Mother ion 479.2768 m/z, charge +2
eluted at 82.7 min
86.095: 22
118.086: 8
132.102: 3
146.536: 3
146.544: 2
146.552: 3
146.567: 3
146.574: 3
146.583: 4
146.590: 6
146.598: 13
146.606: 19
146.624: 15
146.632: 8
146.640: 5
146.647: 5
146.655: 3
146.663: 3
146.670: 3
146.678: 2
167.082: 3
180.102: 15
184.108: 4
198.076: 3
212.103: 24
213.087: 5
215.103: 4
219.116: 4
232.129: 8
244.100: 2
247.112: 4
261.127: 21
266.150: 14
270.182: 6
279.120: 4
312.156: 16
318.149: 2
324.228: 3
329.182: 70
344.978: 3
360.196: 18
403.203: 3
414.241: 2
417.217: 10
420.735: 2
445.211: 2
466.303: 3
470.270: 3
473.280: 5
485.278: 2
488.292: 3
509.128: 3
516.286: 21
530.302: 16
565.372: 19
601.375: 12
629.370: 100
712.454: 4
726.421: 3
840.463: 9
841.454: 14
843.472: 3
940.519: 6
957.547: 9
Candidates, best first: {"IM[Oxidation]VIGVPNV": "confident, 99%"}
Molecular formula: C43H76N10O12S
Calculated mass: 956.5365 Da
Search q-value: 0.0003
From protein: Mitochondrial ribosome-associated GTPase 1 (MTG1, Q9BT17)
Location: 146-154
Precursor neutral mass: 956.539 Da
Ion assignments: {"immonium L/I": 86.095, "y1": 118.086, "int PN-CO": 184.108, "int PN": 212.103, "y2-NH3": 215.103, "int M[Oxidation]V-CO": 219.116, "y2": 232.129, "int M[Oxidation]V": 247.112, "b2": 261.127, "int VIG": 270.182, "y3-NH3": 312.156, "y3": 329.182, "b3": 360.196, "int M[Oxidation]VIG": 417.217, "b5-CH4SO": 466.303, "prec-H2O^2": 470.270, "b4": 473.280, "b5": 530.302, "b6-CH4SO": 565.372, "a6": 601.375, "b6": 629.370, "b7": 726.421, "b8": 840.463, "prec": 957.547}

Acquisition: The sample was taken from Homo sapiens. Sample details: run type: fraction series; strain: SK-N-MC expressing HLA-A*02:01; material: cells; health: Ewing sarcoma; treatment: untreated; extract: HLA class I peptides (bb7.2 immunoprecipitation); fraction: 7. No protease was used to prepare these peptides. MS instrument: Orbitrap Fusion.